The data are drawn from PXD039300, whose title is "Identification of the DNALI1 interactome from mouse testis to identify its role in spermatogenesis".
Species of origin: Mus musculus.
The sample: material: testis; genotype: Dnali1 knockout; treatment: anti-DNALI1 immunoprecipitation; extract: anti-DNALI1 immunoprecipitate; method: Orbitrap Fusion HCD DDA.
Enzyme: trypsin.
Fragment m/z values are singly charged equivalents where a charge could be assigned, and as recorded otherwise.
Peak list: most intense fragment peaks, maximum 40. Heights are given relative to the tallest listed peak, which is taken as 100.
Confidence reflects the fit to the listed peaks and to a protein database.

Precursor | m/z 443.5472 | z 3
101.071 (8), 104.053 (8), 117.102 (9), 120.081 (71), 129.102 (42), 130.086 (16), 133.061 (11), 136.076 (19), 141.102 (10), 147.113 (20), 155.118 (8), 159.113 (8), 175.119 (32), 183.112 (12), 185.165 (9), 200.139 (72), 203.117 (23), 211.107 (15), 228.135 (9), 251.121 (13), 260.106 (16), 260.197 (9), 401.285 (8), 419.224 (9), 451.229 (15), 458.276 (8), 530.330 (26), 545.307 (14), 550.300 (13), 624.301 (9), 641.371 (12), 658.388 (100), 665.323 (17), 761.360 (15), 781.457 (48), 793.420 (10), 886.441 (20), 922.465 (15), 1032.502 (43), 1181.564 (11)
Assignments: y1 +R (175.12) | y3 +FE (451.23) | y4 +V (550.30) | y5 +D (665.32) | y6 +K (793.42) | y7 +E (922.47) | y9 +MQ (1181.56) | y8-H2O (1032.50) | a2 (251.12) | immonium Q (101.07) | immonium M (104.05) | immonium F (120.08)
Potential peptides: {"FMQEKDVFER": 0.99}
Modifications: none | Molecular formula: C59H89N15O18S | Error: -2.5 ppm | Matched intensity: 31% | Bond coverage: 7 of 9 | Measured neutral mass: 1327.620 Da